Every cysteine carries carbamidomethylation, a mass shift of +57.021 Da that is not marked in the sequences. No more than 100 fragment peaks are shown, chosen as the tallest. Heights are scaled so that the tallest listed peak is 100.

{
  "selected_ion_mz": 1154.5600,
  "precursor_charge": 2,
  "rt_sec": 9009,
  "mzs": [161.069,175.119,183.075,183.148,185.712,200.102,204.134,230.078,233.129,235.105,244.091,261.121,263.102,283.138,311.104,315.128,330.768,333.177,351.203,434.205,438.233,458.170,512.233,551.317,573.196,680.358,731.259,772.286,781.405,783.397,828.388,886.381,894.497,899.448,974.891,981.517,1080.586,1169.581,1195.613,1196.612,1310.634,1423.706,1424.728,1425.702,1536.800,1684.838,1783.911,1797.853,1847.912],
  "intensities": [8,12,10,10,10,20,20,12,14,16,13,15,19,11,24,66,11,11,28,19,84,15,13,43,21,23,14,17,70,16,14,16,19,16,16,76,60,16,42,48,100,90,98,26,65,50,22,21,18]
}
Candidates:
1) AQDFYM[Oxidation]ILDDVSITELSFGK	very high, 99%
Modifications: oxidation on M6
Elemental formula: C104H158N22O35S
Monoisotopic mass: 2307.0981 Da
Matched intensity: 67%
Protein: PHB2 (MEDL_23661, A0A8S3RSP0)
Residues: 169-188
Explained peaks:
* 204.13 = y(2)
* 351.20 = y(3)
* 438.23 = y(4)
* 551.32 = y(5)
* 680.36 = y(6)
* 781.41 = y(7)
* 894.50 = y(8)
* 981.52 = y(9)
* 1080.59 = y(10)
* 1195.61 = y(11)
* 1310.63 = y(12)
* 1423.71 = y(13)
* 1536.80 = y(14)
* 200.10 = b(2)
* 315.13 = b(3)
* 772.29 = b(6)
* 183.08 = b(2)-NH3
* 235.11 = int(SF)
* 244.09 = int(QD)
* 263.10 = int(DF)
* 311.10 = int(YM[Oxidation])
* 458.17 = int(FYM[Oxidation])
* 573.20 = int(DFYM[Oxidation])
* 1196.61 = y(11) isotope

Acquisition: The material is from Mytilus edulis. Sample details: material: digestive gland mitochondria; extract: phosphoprotein enrichment; treatment: normoxic control. Proteolytic enzyme: trypsin. The measurements were made on Q Exactive.